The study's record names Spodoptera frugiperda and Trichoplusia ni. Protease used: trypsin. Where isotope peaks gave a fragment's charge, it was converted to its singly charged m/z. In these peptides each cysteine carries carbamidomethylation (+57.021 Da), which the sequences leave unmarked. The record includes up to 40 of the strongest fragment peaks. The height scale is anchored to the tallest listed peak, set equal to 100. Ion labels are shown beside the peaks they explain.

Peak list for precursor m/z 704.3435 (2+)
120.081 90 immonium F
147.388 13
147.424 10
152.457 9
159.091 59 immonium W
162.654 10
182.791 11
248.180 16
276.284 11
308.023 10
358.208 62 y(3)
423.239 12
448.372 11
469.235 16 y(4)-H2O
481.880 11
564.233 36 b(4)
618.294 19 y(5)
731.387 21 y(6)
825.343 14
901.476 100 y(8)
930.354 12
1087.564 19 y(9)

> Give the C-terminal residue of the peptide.
Lysine [K].

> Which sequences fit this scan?
[+42.0106]-MFWGLIMEPNK
Estimated probability: 99%

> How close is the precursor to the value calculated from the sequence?
Compared with the calculated m/z (704.3436), the error amounts to -0.2 ppm.